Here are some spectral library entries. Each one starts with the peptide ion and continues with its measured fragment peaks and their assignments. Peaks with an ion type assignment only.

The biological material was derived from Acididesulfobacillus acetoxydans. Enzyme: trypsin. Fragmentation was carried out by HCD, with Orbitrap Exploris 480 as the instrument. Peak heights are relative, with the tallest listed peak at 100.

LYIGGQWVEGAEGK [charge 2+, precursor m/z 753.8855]
(101.072 6) (imm Q),(129.103 13) (y1-H2O),(136.076 45) (imm Y),(147.114 5) (y1),(171.114 5) (internal IG),(186.089 5) (internal GQ)
(204.135 13) (y2),(228.136 4) (internal IGG),(243.111 5) (internal GGQ),(249.161 99) (a2),(277.156 81) (b2),(315.169 6) (y3-H2O)
(333.180 7) (y3),(356.196 9) (internal IGGQ),(404.216 4) (y4),(429.191 6) (internal GGQW),(461.238 28) (y5),(572.273 7) (y6-H2O)
(590.282 35) (y6),(615.817 7) (y12++),(689.350 30) (y7),(744.879 3) (precursor-H2O++),(745.386 4) (precursor-H2O++ isotope),(801.405 3) (b7-NH3)
(875.432 33) (y8),(986.470 6) (y9-NH3),(1003.493 7) (y9),(1060.508 20) (y10),(1100.514 4) (y11-NH3),(1117.534 100) (y11)
(1230.621 46) (y12),(1393.685 3) (y13)
Confidence in the match: confident

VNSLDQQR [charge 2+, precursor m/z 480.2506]
(112.088 4) (imm R-NH3),(175.119 16) (y1),(186.125 9) (a2),(197.092 12) (b2-NH3),(214.119 23) (b2),(283.142 10) (b3-H2O)
(286.154 3) (y2-NH3),(301.152 7) (b3),(303.177 5) (y2),(365.182 7) (y6-NH3++),(414.213 4) (y3-NH3),(421.713 10) (y7-H2O++)
(431.238 28) (y3),(546.265 55) (y4),(659.350 24) (y5),(728.374 4) (y6-H2O),(746.383 100) (y6),(842.422 8) (y7-H2O)
(843.394 17) (y7-NH3),(860.423 46) (y7)
Confidence in the match: confident

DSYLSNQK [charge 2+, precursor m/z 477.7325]
(101.072 4) (imm Q),(129.103 35) (y1-H2O),(130.087 7) (y1-NH3),(136.076 100) (imm Y),(147.114 12) (y1),(175.072 29) (a2)
(185.057 5) (b2-H2O),(201.124 11) (internal LS),(203.068 11) (b2),(249.161 10) (internal YL-CO),(258.146 7) (y2-NH3),(275.173 7) (y2)
(277.156 5) (internal YL),(348.121 19) (b3-H2O),(366.132 3) (b3),(376.702 3) (y6++),(389.216 10) (y3),(459.220 9) (y4-NH3)
(571.323 5) (y5-H2O),(572.309 5) (y5-NH3),(589.334 59) (y5),(752.398 23) (y6)
Confidence in the match: confident